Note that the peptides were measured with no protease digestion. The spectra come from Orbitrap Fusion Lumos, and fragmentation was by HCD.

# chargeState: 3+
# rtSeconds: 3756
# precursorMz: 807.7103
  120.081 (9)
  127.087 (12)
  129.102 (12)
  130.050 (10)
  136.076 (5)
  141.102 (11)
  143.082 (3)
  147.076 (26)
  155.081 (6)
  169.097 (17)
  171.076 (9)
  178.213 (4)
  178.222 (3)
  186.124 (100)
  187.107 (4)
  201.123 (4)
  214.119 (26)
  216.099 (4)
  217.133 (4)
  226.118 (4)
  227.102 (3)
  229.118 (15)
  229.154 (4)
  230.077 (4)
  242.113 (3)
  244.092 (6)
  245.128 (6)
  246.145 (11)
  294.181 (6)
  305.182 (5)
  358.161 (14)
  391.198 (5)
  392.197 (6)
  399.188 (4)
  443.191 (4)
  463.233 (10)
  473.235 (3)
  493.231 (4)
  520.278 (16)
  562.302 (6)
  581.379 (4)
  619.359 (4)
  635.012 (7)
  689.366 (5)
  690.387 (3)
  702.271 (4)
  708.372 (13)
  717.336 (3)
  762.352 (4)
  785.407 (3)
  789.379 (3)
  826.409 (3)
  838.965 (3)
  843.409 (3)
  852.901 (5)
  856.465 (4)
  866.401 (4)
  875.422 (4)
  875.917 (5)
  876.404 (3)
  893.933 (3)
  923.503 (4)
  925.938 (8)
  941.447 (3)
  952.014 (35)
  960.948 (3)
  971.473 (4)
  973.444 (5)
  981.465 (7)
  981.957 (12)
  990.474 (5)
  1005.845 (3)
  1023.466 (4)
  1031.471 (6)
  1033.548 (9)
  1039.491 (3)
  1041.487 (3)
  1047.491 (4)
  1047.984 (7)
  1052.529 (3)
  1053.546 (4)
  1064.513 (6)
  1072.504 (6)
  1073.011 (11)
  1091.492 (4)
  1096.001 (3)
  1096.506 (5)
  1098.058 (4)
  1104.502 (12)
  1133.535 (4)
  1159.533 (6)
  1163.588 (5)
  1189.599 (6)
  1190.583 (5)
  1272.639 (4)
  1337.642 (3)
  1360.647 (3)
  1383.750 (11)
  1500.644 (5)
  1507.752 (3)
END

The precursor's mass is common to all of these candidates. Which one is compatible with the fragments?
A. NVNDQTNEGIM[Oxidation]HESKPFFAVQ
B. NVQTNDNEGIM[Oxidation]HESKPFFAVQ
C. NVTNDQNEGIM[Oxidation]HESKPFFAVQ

Which one? A, NVNDQTNEGIM[Oxidation]HESKPFFAVQ.

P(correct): 0.99
Fragment assignments:
  120.081 immonium F
  130.050 y1-NH3
  147.076 y1
  186.124 a2
  214.119 b2
  229.118 y2-NH3
  246.145 y2
  392.197 internal PFF
  443.191 b4
  463.233 internal PFFA
  562.302 internal PFFAV
  708.372 y6
  866.401 y15-H2O^2
  875.422 y15^2
  875.917 y15^2 M+1
  923.503 y8
  925.938 y16^2
  981.465 y17-NH3^2
  1047.491 y18^2
  1047.984 y18^2 M+1
  1052.529 y9
  1072.504 y19-CH4SO^2
  1073.011 y19-CH4SO^2 M+1
  1096.001 y19-NH3^2
  1096.506 y19-NH3^2 M+1
  1104.502 y19^2
  1189.599 y10
  1272.639 y11-CH4SO